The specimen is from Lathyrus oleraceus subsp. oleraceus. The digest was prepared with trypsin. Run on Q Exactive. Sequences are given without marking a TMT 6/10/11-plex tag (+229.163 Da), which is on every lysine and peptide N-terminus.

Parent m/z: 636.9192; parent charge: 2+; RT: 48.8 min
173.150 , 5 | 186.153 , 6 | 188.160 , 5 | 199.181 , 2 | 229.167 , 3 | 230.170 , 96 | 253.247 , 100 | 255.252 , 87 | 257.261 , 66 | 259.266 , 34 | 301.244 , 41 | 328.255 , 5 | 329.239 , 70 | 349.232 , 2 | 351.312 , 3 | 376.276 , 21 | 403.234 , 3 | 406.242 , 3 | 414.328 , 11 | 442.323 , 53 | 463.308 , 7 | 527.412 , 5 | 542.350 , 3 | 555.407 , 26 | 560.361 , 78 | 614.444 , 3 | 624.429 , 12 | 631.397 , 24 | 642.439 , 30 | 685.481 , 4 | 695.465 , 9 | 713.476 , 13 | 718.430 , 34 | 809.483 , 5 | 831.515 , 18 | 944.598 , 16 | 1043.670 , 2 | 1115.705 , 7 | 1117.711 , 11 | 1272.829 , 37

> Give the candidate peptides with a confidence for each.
{"VIISAPSK": "very high, 99%"}

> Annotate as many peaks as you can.
376.276: y1+; 463.308: y2+; 560.361: y3+; 631.397: y4+; 718.430: y5+; 831.515: y6+; 944.598: y7+; 329.239: b1+; 442.323: b2+; 555.407: b3+; 642.439: b4+; 713.476: b5+; 542.350: y3-H2O+; 624.429: b4-H2O+; 695.465: b5-H2O+; 301.244: a1+; 414.328: a2+; 527.412: a3+; 614.444: a4+; 685.481: a5+; 1272.829: precursor+; 230.170: cleaved tag

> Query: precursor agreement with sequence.
The calculated m/z comes out at 636.9182, for an error of +1.6 ppm.